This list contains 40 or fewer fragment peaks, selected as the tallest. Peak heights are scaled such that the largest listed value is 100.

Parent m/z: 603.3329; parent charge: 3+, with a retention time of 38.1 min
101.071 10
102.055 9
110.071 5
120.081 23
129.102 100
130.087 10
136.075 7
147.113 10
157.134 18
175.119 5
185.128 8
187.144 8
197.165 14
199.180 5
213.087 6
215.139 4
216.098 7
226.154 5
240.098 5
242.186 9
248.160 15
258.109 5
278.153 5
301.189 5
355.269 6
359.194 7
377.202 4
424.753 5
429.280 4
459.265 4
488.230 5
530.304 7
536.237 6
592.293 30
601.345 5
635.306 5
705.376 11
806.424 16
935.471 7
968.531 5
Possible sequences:
#1 KILKQDFETLSQETK (very high)
Mods: none | Precursor mass error: +2.3 ppm | Matched intensity: 64% | Backbone bonds with an ion: 9 of 14 | Protein's organism: Homo sapiens | Order taken from the database: K1-I2, K4-F7, S11-Q12
Ions assigned:
ion	m/z
y1 +K	147.113
y2 +T	248.160
y3 +E	377.202
y5 +SQ	592.293
y6 +L	705.376
y7 +T	806.424
y8 +E	935.471
b2 +KI	242.186
b3 +L	355.269
y1-H2O	129.102
y1-NH3	130.087
y3-H2O	359.194
y4-NH3	488.230
immonium Q	101.071
immonium E	102.055
immonium F	120.081

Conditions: Origin (species): Homo sapiens. Experimental condition: strain: ZR-75-1; material: cultured breast cancer cells; health: breast carcinoma cell line; method: label-free LC-MS/MS, Q Exactive. The protein sample was treated with trypsin for digestion. Dissociation method: HCD.